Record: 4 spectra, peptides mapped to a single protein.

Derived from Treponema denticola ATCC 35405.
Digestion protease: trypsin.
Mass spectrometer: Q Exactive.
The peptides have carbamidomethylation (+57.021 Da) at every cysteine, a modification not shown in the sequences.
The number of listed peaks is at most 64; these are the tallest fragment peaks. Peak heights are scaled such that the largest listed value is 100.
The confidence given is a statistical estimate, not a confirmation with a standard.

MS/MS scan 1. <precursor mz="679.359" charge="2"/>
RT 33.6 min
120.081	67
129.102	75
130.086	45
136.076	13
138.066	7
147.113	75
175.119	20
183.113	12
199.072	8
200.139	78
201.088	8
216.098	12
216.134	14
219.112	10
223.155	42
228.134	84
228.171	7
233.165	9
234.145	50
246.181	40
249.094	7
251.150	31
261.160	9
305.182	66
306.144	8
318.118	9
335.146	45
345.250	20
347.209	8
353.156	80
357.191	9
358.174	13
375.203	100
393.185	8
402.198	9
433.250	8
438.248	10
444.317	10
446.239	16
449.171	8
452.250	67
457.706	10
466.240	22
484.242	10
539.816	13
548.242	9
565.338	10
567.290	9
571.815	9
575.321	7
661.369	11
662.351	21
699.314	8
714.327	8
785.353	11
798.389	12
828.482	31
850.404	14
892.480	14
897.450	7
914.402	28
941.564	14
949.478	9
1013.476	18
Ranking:
1) SQHITM(ox)AEVVVK	0.99
Fragment matches: y1-H2O 129.102, y1-NH3 130.086, y1 147.113, b2-NH3 199.072, b2 216.098, y2-H2O 228.171, y2 246.181, b3-H2O 335.146, y3 345.250, b3 353.156, b7²⁺ 393.185, a4 438.248, y4 444.317, TM(ox)AE internal 449.171, b8²⁺ 457.706, b4 466.240, y10-CH4SO²⁺ 539.816, b5 567.290, y10²⁺ 571.815, b6 714.327, b7 785.353, y8-CH4SO 828.482, b8-CH4SO 850.404, y8 892.480, b8 914.402, y9-CH4SO 941.564, b9-CH4SO 949.478, b9 1013.476

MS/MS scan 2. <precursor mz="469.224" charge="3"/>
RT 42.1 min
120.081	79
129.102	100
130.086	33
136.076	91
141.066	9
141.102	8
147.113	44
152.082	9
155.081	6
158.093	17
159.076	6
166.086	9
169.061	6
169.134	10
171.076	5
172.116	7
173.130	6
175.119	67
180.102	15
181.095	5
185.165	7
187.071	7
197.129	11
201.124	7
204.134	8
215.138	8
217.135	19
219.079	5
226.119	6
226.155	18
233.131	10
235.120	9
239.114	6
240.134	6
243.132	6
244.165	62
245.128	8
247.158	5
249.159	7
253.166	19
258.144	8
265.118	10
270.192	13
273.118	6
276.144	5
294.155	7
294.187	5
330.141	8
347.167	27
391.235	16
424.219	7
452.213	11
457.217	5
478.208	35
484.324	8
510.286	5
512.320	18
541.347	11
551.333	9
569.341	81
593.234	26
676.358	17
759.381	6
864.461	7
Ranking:
1) LRIEGPM(ox)DMGDR	0.99
Fragment matches: y1-NH3 158.093, y1 175.119, b2-NH3 253.166, b2 270.192, y2-NH3 273.118, y3-NH3 330.141, y3 347.167, y4 478.208, a4 484.324, b4 512.320, a5 541.347, b5-H2O 551.333, b5 569.341, y5 593.234, b8-CH4SO 864.461

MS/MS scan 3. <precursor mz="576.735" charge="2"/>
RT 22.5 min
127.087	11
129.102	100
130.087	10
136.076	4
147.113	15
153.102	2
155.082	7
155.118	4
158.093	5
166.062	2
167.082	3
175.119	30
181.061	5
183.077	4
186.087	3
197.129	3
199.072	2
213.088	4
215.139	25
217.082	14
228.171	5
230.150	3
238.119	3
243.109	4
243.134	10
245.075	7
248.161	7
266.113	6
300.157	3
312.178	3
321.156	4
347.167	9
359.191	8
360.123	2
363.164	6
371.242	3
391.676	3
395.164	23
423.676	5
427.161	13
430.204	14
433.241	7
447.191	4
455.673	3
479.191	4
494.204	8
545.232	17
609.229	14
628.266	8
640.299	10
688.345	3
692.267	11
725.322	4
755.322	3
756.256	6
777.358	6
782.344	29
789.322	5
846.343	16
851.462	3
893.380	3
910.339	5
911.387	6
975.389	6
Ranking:
1) IEGPM(ox)DM(ox)GDR	0.99
Fragment matches: y1-NH3 158.093, y1 175.119, a2 215.139, b2 243.134, b3 300.157, y3 347.167, PM(ox)D internal 360.123, y7-CH4SO²⁺ 395.164, y8-CH4SO²⁺ 423.676, y7²⁺ 427.161, y4-CH4SO 430.204, y8²⁺ 455.673, y4 494.204, y5-CH4SO 545.232, y5 609.229, y6-CH4SO 692.267, y6 756.256, y7-CH4SO 789.322, y8-CH4SO 846.343, y8 910.339, y9-CH4SO 975.389

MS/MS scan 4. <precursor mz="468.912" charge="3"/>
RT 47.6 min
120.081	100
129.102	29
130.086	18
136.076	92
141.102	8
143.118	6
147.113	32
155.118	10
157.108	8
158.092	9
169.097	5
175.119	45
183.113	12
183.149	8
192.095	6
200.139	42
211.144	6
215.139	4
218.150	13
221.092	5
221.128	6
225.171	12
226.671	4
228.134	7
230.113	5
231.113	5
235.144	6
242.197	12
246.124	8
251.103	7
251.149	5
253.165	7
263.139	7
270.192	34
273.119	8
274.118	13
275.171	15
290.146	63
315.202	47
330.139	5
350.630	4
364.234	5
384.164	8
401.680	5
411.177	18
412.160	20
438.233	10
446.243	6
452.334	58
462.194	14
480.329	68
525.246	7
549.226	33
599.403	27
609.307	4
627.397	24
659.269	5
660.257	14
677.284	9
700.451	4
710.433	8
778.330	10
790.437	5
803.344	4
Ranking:
1) RIPIFTQSGDDR	0.99
Fragment matches: F immonium 120.081, y1-H2O 157.108, y1-NH3 158.092, y1 175.119, IP-CO internal 183.149, IP internal 211.144, TQ internal 230.113, a2 242.197, b2-NH3 253.165, b2 270.192, y2-NH3 273.119, y2 290.146, y6-H2O²⁺ 330.139, a4 452.334, y4 462.194, b4 480.329, y5 549.226, a5 599.403, b5 627.397, y6-H2O 659.269, y6-NH3 660.257, y6 677.284, b6-H2O 710.433, y7 778.330

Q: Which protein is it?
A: methylaspartate ammonia-lyase (TDE_2235, Q73KI3).

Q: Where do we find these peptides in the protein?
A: SQHITMAEVVVK (145-156), RIPIFTQSGDDR (166-177), LRIEGPMDMGDR (270-281), IEGPMDMGDR (272-281).

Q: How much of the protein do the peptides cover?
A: Sequence coverage: 36/412 residues, 9%.